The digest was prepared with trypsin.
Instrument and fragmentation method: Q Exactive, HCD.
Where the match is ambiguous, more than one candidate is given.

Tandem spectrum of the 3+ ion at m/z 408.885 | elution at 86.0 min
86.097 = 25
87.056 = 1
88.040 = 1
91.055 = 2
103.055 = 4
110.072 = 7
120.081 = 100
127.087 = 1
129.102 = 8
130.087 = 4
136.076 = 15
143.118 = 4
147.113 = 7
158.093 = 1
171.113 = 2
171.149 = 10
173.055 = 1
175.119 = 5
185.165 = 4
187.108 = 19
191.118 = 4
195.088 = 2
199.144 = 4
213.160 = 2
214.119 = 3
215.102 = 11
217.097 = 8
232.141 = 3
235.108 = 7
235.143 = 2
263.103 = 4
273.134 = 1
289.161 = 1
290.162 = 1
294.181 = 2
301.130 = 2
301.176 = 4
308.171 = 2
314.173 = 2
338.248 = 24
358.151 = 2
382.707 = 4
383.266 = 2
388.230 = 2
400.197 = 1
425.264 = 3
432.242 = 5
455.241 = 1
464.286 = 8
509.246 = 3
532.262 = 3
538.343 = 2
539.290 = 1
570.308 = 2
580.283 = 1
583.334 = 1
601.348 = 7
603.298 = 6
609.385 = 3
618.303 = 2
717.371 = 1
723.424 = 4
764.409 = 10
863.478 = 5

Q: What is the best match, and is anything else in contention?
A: FDVVYHGLFK [high, 99%]

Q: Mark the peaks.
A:
immonium L/I 86.097
immonium D 88.040
immonium H 110.072
immonium F 120.081
y_1-H2O 129.102
y_1-NH3 130.087
immonium Y 136.076
internal-GL-CO 143.118
y_1 147.113
internal-GL 171.113
internal-VV-CO 171.149
internal-DV-CO 187.108
internal-HG 195.088
internal-VV 199.144
internal-DV 215.102
a_2 235.108
b_2 263.103
internal-YH-CO 273.134
y_2 294.181
internal-YH 301.130
y_5++ 301.176
internal-HGL 308.171
internal-DVV 314.173
internal-YHG 358.151
y_6++ 382.707
internal-VYH 400.197
y_7++ 432.242
internal-HGLF 455.241
y_4 464.286
y_9++ 539.290
y_5 601.348
y_6 764.409
y_7 863.478

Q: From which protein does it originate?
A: GST C-terminal domain-containing protein (NEMVEDRAFT_v1g131971, A7SU84), residues 222 to 231.